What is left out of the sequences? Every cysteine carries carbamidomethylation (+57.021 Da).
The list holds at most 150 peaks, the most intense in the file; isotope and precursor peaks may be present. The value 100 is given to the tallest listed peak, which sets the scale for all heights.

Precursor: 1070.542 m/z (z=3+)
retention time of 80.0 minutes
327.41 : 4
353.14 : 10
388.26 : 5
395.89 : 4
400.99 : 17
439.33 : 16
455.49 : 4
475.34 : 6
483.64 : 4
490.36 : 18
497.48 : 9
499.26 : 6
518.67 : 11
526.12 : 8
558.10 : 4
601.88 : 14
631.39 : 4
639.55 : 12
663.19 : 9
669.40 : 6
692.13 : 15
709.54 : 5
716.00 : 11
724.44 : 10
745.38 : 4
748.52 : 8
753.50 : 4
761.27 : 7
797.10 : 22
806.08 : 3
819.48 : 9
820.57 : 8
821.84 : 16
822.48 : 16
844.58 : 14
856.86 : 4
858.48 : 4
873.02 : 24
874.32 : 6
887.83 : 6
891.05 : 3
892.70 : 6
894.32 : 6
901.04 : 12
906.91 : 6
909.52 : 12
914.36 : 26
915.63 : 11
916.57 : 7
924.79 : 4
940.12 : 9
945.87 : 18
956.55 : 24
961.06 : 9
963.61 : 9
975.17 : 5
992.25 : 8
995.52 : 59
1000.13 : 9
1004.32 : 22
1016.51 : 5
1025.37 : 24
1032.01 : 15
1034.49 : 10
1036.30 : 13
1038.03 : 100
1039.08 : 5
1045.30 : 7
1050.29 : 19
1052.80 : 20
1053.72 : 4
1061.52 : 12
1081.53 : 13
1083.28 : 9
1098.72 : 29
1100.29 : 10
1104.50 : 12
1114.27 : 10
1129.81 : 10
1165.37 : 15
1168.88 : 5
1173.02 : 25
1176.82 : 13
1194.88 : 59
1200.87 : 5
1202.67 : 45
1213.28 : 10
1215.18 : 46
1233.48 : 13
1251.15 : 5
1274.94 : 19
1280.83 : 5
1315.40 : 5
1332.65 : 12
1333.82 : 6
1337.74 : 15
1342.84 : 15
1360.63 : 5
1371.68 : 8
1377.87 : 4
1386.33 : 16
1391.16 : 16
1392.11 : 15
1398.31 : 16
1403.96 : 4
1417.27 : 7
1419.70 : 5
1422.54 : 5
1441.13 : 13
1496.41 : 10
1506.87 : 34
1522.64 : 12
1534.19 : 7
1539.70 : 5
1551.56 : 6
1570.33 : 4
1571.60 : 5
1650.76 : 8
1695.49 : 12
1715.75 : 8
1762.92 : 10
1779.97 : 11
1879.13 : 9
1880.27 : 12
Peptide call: GPGQVPTATSALSLELQEVEPLGLPQAS[Phospho]PSR, 0.75; alternatively GPGQVPTATSALSLELQEVEPLGLPQASPS[Phospho]R, 0.15
Positional isomers that this scan does not fully resolve.
Protein match: Enhancer of mRNA-decapping protein 4 (EDC4, Q6P2E9) | Precursor neutral mass: 3208.604 Da
Peak assignments for the leading candidate:
526.12 y4
822.48 y7
1202.67 y11
601.88 y11^2
716.00 y13^2
844.58 y15^2
901.04 y16^2
1337.74 y25^2
1386.33 y26^2
439.33 b5
1280.83 b14
1650.76 b17
1779.97 b18
1879.13 b19
940.12 b19^2
1194.88 b24^2
1342.84 b27^2
499.26 y5-H3PO4
724.44 y7-H3PO4
995.52 b20-H2O^2
1417.27 b28-H2O^2
1038.03 precursor-H3PO4^3
1880.27 b19 isotope

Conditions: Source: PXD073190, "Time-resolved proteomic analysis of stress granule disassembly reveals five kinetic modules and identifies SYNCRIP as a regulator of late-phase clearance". Organism(s): Homo sapiens. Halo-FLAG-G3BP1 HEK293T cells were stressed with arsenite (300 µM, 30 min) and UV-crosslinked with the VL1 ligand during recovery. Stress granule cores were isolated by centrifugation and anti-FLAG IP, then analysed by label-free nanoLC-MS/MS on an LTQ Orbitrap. The sample: strain: HEK293T; material: stress granule cores (cells); genotype: Halo-FLAG-G3BP1 expression; treatment: sodium arsenite stress then recovery, VL1 UV crosslinking; dose: 300 µM arsenite, 30 min; extract: anti-FLAG immunoprecipitation of G3BP1-proximal proteins. The digestion used trypsin. The measurements used LTQ Orbitrap as the mass spectrometer and CID for fragmentation. Fragment m/z values are accurate only to about 0.5.